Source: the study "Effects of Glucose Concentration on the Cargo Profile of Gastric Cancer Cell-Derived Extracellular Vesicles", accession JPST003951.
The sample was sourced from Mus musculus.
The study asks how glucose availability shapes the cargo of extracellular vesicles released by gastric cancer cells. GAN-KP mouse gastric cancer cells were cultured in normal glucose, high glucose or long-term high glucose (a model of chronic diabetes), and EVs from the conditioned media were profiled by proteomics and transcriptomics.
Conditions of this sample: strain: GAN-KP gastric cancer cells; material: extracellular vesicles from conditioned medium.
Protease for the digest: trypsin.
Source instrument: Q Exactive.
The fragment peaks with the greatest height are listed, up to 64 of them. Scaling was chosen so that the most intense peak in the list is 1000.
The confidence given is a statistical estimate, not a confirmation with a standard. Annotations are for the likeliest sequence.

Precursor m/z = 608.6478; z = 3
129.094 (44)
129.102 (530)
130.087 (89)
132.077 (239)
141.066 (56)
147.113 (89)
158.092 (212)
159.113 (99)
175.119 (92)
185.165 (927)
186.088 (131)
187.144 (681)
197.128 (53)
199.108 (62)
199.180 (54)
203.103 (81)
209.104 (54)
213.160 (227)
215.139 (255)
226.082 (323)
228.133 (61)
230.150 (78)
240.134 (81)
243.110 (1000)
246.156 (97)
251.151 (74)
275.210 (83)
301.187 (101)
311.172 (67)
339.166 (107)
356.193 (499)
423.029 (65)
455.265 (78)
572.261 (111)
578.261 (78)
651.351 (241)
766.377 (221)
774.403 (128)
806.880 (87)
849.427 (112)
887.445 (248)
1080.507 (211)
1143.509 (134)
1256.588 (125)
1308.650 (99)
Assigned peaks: y1 (147.113), y2 (275.210), y6 (651.351), y7 (766.377), y10 (1143.509), y10^2 (572.261), y11 (1256.588), b2 (213.160), b4 (455.265), y1-H2O (129.102), y1-NH3 (130.087), a2 (185.165), internal INQ (356.193)
Proposed sequence: VINQILTEM(ox)DGMSTKK (99%)
Molecular formula: C76H134N20O27S2
Matched intensity: 40%
Species: Mus musculus
Order not shown by the fragments: V1-I2, N3-Q4, T7-M9, G11-T14